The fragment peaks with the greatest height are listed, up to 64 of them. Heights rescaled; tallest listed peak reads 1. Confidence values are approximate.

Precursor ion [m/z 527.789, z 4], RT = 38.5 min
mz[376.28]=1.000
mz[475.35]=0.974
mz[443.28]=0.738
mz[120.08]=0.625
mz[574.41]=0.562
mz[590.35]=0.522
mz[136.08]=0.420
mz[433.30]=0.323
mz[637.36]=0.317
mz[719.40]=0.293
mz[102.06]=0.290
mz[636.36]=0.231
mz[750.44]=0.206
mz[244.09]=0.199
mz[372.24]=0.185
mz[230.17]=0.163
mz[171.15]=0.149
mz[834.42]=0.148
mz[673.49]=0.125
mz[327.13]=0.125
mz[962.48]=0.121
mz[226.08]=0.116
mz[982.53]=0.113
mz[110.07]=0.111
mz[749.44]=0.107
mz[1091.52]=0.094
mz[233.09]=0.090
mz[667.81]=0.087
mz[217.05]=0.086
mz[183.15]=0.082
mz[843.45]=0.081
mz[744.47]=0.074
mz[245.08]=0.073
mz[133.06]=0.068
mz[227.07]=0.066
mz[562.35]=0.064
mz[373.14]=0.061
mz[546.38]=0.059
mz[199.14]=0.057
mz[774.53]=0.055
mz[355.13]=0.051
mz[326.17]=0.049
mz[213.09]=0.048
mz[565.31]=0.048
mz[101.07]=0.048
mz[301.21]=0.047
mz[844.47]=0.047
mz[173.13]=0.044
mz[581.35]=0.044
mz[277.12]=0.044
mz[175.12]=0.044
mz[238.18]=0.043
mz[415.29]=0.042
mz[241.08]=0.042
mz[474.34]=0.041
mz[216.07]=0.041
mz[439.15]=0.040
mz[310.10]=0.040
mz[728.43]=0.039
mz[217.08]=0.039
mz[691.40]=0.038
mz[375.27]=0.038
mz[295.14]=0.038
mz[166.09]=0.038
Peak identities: 376.28 y1 +K(tmt); 475.35 y2 +V; 238.18 y2++; 574.41 y3 +V; 673.49 y4 +V; 774.53 y5 +T; 301.21 b1 +(tmt)-A; 372.24 b2 +A; 443.28 b3 +A; 590.35 b4 +F; 719.40 b5 +E; 834.42 b6 +D; 962.48 b7 +Q; 1091.52 b8 +E; 565.31 y8-NH3++; 415.29 a3; 562.35 a4; 691.40 a5; 171.15 internal-VV-CO; 199.14 internal-VV; 227.07 internal-ED-H2O; 244.09 internal-DQ; 245.08 internal-ED; 277.12 internal-FE; 355.13 internal-EDQ-H2O; 373.14 internal-EDQ; 101.07 imm. Q; 102.06 imm. E; 120.08 imm. F; 230.17 cleaved tag
Top candidate: (tmt)-AAAFEDQENETVVVK(tmt) (prob. 99%)
Modifications: a TMT 6/10/11-plex tag on the N-terminus and a TMT 6/10/11-plex tag on K15; Elemental formula: C87[13C]8H152N20[15N]2O31; Theoretical neutral mass: 2107.1203 Da; Matched intensity: 67%; Bonds covered: 13 of 14; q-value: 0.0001; Residues whose order the peaks leave open: N9-E10

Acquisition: Species of origin: Rattus norvegicus. Experimental condition: material: adenohypophysis; multiplexed conditions: negative control and GnRH (gonadorelin) treated. Enzyme used for proteolysis: trypsin. The measurements used Q Exactive HF as the mass spectrometer and HCD for fragmentation.